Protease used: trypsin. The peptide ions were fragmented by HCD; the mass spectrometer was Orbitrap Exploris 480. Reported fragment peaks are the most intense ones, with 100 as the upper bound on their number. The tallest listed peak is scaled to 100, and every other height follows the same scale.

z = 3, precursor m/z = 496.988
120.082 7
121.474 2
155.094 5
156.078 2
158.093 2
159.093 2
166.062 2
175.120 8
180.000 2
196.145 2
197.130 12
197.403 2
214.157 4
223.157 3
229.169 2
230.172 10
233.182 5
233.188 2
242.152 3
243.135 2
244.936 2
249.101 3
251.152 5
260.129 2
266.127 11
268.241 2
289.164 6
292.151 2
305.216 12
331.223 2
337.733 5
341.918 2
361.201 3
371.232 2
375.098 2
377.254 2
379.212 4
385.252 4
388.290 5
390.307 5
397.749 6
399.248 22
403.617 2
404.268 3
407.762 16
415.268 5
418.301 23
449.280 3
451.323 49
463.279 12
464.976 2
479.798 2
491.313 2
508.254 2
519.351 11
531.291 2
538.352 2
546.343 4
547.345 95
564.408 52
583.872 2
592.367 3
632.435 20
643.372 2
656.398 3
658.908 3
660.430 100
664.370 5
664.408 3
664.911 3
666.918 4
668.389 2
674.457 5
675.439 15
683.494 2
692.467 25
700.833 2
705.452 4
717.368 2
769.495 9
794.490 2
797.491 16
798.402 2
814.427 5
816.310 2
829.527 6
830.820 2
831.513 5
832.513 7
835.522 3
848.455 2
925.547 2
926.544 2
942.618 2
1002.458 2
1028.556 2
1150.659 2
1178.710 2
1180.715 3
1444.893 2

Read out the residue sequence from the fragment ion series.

For precursor m/z 496.988 and charge 3+: neutral mass 1487.942 Da.

y series (read from the C-terminus; start 19.018, water plus a proton):
y1 451.323: +432.305 = K(+304.21)
y2 564.408: +113.085 = L/I
y3 692.467: +128.059 = Q
y4 829.527: +137.060 = H
y5 942.618: +113.091 = L/I
Delta mass, final y ion to intact peptide (MH+): 546.33 = a gap that may be E + L/I, after taking off the terminal +304.21 (this step gives no order)

b series read N-terminus first; origin at a proton (1.007):
b1 418.301: +417.294 = L/I with the terminal +304.21
b2 547.345: +129.044 = E
b3 660.430: +113.085 = L/I
b4 797.491: +137.061 = H
b5 925.547: +128.056 = Q
From the final b ion to the whole peptide (MH+ minus water): 545.39 = a gap that may be K(+304.21) + L/I (this step gives no order)

So the match is [TMTpro]-LELHQLK[TMTpro], and its mass works out to 1487.932 Da. The masses do not tell L from I, so that choice is not read from the ladders.

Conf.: 98%
Peaks accounted for: {"214.16": "internal QL-CO", "223.16": "internal LH-CO", "242.15": "internal QL", "243.14": "internal EL", "251.15": "internal LH", "266.13": "internal HQ", "305.22": "cleaved tag", "379.21": "internal LHQ", "390.31": "a1", "399.25": "b4++", "415.27": "y4++", "418.30": "b1", "451.32": "y1", "463.28": "b5++", "491.31": "parent-NH3+++", "508.25": "internal ELHQ", "519.35": "a2", "547.35": "b2", "564.41": "y2", "632.44": "a3", "660.43": "b3", "674.46": "y3-H2O", "675.44": "y3-NH3", "692.47": "y3", "769.50": "a4", "797.49": "b4", "829.53": "y4", "925.55": "b5", "926.54": "b5 M+1", "942.62": "y5"}